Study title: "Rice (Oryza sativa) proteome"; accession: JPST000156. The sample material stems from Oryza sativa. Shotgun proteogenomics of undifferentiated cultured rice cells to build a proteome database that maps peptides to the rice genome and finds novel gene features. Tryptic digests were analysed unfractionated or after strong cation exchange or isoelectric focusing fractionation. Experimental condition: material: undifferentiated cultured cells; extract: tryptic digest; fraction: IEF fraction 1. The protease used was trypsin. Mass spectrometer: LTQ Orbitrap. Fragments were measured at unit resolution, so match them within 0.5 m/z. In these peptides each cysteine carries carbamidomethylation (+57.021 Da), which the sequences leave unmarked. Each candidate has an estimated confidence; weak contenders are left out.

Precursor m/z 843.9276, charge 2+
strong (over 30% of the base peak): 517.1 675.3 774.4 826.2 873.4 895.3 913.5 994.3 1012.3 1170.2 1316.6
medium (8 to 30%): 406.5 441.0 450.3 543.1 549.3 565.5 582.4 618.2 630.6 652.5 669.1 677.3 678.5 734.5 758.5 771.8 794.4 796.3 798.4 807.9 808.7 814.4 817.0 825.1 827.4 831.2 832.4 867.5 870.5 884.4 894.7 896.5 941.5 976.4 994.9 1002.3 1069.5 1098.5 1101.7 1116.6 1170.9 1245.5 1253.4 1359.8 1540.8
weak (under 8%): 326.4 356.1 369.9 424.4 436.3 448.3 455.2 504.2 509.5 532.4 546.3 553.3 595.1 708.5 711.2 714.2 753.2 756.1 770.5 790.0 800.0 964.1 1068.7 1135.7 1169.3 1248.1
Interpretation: ELQAENEVVGTELQK (prob. 99%)
Mods: none
Monoisotopic mass: 1685.8472 Da
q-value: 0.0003
Measured neutral mass: 1685.841 Da
Annotated peaks:
517.1: y4
618.2: y5
675.3: y6
774.4: y7
873.4: y8
1116.6: y10
1245.5: y11
1316.6: y12
814.4: b7
913.5: b8
1012.3: b9
1069.5: b10
553.3: b5-18
796.3: b7-18
895.3: b8-18